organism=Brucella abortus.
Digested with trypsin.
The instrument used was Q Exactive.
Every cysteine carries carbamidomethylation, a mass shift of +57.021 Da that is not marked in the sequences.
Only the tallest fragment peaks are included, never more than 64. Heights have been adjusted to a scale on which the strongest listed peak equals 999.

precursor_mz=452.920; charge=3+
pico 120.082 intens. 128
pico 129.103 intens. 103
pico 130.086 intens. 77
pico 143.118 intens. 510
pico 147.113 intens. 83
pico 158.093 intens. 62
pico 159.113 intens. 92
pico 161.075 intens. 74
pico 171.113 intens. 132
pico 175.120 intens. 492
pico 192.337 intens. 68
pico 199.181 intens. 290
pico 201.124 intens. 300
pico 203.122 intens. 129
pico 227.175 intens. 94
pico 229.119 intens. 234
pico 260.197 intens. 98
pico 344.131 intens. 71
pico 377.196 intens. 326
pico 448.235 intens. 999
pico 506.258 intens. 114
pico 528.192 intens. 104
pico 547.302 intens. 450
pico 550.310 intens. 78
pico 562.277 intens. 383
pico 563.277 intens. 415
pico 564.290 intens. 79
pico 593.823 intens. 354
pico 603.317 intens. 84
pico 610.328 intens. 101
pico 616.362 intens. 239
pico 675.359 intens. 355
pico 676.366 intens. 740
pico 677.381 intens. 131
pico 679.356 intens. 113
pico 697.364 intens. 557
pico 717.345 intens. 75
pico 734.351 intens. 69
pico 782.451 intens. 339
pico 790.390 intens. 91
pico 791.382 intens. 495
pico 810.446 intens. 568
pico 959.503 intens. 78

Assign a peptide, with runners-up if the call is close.
1) GIARPDSLVAAMR - secure

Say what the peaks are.
ion	m/z
a2	143.118
y1-NH3	158.093
b2	171.113
y1	175.120
SL internal	201.124
y3	377.196
y4	448.235
y5	547.302
y11++	593.823
b6	610.328
b7-H2O	679.356
b7	697.364
a8	782.451
b8	810.446
y9	959.503

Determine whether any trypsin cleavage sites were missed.
No missed cleavages.

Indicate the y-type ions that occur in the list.
y1, y3, y4, y5, y9 and y11.